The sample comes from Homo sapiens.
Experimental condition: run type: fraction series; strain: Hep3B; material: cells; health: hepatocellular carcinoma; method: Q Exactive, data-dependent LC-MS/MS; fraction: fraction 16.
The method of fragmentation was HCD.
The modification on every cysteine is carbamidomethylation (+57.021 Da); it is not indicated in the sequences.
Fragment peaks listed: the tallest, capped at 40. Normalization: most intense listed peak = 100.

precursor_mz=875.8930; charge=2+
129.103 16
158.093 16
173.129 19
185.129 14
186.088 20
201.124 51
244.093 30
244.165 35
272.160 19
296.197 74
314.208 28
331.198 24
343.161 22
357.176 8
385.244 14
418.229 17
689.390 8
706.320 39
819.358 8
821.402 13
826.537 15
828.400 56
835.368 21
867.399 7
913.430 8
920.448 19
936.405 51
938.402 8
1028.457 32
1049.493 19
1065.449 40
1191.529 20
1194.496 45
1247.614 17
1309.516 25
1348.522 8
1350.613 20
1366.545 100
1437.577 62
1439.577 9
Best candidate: LSLAGDEETECQSSPK
Confidence: 99%
Modifications: only the fixed ones; Chemical formula: C70H115N19O31S; Matched intensity: 71%; Bond coverage: 13 of 15; Protein match: tRNA 2'-phosphotransferase 1 (TRPT1, Q86TN4); Location: 227-242; Organism: Homo sapiens
Fragment ions: {"y12": 1366.55, "b3-H2O": 296.20, "y13": 1437.58, "y8": 936.41, "b2": 201.12, "y10": 1194.50, "y9": 1065.45, "y6": 706.32, "y2": 244.17, "internal AGD": 244.09, "b3": 314.21, "y11": 1309.52, "y3": 331.20, "y7": 835.37, "internal SLA": 272.16, "a2": 173.13, "y4": 418.23, "y1-H2O": 129.10, "b4": 385.24, "internal LA": 185.13, "internal LAGD": 357.18, "y15²⁺": 819.36, "y12-H2O": 1348.52}